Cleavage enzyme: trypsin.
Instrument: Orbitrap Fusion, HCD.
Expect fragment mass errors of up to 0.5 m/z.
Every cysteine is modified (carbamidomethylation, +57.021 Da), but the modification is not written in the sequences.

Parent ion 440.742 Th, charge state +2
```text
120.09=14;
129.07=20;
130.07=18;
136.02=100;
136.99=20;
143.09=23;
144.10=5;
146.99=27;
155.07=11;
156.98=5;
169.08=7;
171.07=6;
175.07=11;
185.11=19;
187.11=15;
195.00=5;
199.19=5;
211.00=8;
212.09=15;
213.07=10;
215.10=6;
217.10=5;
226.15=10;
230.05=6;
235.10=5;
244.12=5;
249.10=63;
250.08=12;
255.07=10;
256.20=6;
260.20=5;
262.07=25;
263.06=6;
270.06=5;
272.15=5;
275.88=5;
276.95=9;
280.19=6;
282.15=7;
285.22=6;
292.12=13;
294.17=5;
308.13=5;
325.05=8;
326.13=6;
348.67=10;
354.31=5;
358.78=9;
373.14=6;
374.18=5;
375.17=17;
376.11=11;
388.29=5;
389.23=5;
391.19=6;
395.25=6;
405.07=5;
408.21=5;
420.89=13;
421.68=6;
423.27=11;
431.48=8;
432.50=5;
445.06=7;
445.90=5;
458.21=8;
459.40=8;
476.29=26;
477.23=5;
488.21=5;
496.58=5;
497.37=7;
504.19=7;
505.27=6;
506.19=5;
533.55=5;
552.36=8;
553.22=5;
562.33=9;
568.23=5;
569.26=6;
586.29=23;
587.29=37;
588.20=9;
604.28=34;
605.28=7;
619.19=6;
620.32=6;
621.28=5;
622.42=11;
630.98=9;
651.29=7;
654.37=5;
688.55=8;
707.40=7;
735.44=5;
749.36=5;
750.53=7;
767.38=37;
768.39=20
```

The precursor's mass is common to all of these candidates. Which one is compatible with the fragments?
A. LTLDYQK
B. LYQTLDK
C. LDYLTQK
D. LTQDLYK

Option B: LYQTLDK.

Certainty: firm
Peak labels: 129.07 (y1-18), 136.02 (imm(Y)), 146.99 (y1), 244.12 (y2-18), 249.10 (a2), 262.07 (y2), 375.17 (y3), 405.07 (b3), 458.21 (y4-18), 476.29 (y4), 477.23 (y4 13C), 488.21 (b4-18), 586.29 (y5-18), 587.29 (y5-17), 588.20 (y5-17 13C), 604.28 (y5), 605.28 (y5 13C), 749.36 (y6-18), 767.38 (y6), 768.39 (y6 13C)